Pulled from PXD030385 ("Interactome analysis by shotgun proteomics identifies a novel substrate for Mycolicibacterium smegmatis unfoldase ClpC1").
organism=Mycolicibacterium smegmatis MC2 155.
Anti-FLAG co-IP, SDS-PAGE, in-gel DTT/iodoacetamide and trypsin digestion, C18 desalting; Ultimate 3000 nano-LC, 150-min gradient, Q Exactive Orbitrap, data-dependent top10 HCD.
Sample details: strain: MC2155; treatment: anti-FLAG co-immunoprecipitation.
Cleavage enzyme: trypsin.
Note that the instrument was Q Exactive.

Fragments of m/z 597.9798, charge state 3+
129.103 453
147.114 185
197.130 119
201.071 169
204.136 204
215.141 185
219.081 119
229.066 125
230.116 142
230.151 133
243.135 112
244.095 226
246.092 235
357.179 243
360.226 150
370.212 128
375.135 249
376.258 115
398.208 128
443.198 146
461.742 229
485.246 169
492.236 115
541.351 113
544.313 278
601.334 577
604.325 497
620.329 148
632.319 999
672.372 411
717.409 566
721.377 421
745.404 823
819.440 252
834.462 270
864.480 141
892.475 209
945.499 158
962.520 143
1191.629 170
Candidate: MNELLTQQLTDETKK, probability 0.99
Modifications: none | Molecular formula: C75H130N20O28S | Calculated mass: 1790.9084 Da | Precursor mass error: +5.1 ppm | Cleavages seen: 9 of 14 | Source protein: Extracellular solute-binding protein, family protein 5, putative (MSMEG_0643, A0QQ65) | Position in protein: 485-499 | Order not shown by the fragments: M1-N2, T6-Q7, D11-E12, T13-K14
Annotated peaks: 129.103 y1-H2O | 147.114 y1 | 229.066 b2-NH3 | 246.092 b2 | 357.179 int. NEL | 370.212 int. QQL | 375.135 b3 | 376.258 y3 | 620.329 y5 | 721.377 y6 | 834.462 y7 | 945.499 y8-NH3 | 962.520 y8 | 1191.629 y10